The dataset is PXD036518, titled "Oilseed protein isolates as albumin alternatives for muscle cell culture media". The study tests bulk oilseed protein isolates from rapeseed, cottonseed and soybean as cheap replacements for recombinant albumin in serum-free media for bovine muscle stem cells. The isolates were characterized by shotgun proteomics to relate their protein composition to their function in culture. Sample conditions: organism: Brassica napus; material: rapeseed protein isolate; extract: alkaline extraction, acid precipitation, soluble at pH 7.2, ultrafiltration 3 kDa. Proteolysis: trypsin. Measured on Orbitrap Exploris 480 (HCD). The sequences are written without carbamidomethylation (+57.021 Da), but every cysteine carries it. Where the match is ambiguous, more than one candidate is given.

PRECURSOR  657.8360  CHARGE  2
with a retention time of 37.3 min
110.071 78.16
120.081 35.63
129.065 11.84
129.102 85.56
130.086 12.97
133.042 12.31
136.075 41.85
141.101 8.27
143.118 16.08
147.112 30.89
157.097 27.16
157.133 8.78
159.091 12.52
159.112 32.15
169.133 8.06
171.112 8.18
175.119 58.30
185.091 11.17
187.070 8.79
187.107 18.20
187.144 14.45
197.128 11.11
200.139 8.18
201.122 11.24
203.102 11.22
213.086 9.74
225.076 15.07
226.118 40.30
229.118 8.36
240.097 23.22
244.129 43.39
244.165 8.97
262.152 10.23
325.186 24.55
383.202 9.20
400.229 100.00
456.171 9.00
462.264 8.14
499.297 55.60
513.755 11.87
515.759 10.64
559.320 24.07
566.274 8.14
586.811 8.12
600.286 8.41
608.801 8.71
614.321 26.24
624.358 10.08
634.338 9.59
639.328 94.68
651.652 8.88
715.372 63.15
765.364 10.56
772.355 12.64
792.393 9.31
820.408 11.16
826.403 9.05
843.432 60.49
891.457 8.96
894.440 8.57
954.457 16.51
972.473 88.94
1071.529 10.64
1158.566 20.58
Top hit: GVSVEQTDVPGAR
Estimated confidence: 0.99
Calculated monoisotopic mass: 1313.6575 Da
Precursor error: -0.1 ppm
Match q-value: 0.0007
Protein: SMP domain-containing protein (HID58_011651, A0ABQ8DYU9)
Position in protein: 85-97
Measured neutral mass: 1313.657 Da
Fragment matches: y1 at 175.119, y4 at 400.229, y5 at 499.297, y6 at 614.321, y7 at 715.372, y8 at 843.432, y9 at 972.473, y11 at 1158.566, b2 at 157.097, b3 at 244.129, y4-NH3 at 383.202, y8-NH3 at 826.403, y9-H2O at 954.457, b3-H2O at 226.118, b4-H2O at 325.186, a2 at 129.102, internal-GA at 129.065, internal-VS-CO at 159.112, internal-VP-CO at 169.133, internal-VS at 187.107, internal-VP at 197.128, internal-VE-CO at 201.122, internal-VE at 229.118